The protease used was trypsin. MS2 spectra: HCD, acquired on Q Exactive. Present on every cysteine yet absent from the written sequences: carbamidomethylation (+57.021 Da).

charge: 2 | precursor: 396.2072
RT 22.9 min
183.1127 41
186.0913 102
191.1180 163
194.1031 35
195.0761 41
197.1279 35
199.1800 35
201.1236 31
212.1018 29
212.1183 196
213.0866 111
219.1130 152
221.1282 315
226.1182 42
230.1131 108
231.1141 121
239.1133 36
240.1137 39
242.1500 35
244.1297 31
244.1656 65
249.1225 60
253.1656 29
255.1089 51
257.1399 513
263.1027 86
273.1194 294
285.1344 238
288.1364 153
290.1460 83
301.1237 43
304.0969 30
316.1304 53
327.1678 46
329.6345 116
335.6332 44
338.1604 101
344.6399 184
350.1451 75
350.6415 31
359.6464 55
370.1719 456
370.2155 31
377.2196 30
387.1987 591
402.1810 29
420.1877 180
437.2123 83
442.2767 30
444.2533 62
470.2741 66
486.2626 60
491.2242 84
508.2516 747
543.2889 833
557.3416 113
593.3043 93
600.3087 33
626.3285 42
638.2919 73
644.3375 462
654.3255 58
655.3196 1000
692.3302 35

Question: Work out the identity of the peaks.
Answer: a2 at 221.1282, b2-H2O at 231.1141, b2 at 249.1225, y2-NH3 at 273.1194, b3-H2O at 288.1364, y2 at 290.1460, y3-NH3 at 370.1719, y3 at 387.1987, y4 at 486.2626, y5 at 543.2889, y6-H2O at 626.3285, y6 at 644.3375

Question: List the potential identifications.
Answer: FTGVPDR
Certainty: firm